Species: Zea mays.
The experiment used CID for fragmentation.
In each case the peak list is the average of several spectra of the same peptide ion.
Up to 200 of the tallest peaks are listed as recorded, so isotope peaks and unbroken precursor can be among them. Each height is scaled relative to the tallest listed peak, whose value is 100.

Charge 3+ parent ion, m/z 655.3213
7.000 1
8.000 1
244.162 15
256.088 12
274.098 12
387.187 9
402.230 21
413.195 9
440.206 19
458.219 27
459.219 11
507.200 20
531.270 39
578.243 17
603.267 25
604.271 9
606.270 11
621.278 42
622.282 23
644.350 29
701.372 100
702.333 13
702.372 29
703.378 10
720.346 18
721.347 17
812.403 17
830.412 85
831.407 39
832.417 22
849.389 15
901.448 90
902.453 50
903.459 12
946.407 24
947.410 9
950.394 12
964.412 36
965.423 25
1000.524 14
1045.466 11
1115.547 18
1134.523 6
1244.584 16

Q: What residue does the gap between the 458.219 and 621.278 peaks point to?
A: The gap is 163.059, which matches tyrosine (Y), residue mass 163.063.

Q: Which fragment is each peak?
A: {"701.372": "y7", "901.448": "y9", "830.412": "y8", "902.453": "y9+i", "621.278": "b6", "531.270": "y5", "831.407": "y8+i", "964.412": "b9", "644.350": "y6", "702.372": "y7+i", "458.219": "b5", "965.423": "b9+i", "603.267": "b6-H2O", "946.407": "b9-H2O", "622.282": "b6+i", "832.417": "y8+2i", "402.230": "y4", "507.200": "YVED internal", "440.206": "b5-H2O", "720.346": "b7", "1115.547": "y11", "721.347": "b7+i", "812.403": "y8-H2O", "1244.584": "y12", "244.162": "y2", "849.389": "b8", "1000.524": "y10", "702.333": "b7-H2O", "256.088": "b3-H2O", "274.098": "b3", "903.459": "y9+2i", "459.219": "b5+i", "1045.466": "b10-H2O", "703.378": "y7+2i", "947.410": "b9-H2O+i", "604.271": "b6-H2O+i", "387.187": "b4", "1134.523": "b11"}

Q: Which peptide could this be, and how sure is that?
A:
1. DGTLAYVEDVAEGLESAPK: 99%

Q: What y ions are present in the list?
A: y2, y4, y5, y6, y7, y8, y9, y10, y11 and y12.

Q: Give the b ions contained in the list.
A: b3, b4, b5, b6, b7, b8, b9 and b11.

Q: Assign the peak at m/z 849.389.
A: The peak at m/z 849.389 belongs to b8, i.e. the first 8 residues (DGTLAYVE), charge 1+.

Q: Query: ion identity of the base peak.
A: At m/z 701.372 the ion is y7, which denotes the last 7 residues (GLESAPK), charge 1+.